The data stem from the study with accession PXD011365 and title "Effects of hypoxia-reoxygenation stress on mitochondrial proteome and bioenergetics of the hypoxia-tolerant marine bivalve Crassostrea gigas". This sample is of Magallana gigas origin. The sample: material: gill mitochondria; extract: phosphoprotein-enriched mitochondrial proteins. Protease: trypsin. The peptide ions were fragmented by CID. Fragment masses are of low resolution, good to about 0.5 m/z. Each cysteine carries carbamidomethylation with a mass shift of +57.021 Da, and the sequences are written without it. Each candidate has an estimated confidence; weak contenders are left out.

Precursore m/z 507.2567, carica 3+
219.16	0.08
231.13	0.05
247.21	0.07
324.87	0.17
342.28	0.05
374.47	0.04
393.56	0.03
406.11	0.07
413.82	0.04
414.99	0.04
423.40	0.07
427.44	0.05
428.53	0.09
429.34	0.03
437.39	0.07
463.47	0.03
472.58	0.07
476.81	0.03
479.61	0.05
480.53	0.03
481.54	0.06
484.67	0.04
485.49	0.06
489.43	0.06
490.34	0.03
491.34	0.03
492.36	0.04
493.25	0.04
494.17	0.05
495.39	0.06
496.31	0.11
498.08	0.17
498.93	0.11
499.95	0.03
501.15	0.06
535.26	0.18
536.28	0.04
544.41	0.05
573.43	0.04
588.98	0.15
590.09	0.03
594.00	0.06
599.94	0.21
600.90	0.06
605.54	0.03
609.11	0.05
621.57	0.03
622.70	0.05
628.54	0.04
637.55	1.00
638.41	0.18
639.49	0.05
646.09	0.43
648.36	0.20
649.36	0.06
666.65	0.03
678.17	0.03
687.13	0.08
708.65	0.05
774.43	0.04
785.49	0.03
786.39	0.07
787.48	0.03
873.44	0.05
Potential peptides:
#1 FVSVESHPDFSIR	80%
#2 RHVDILM[Oxidation]DTFEK	5%
More than one sequence is compatible with the scan.
Precursor neutral mass: 1518.748 Da
Peak annotations (top candidate): a2+ (219.16); b2+ (247.21); y9-H2O++ (535.26); y11++ or y5+ (637.55); b7+ (786.39); b7+ 13C (787.48)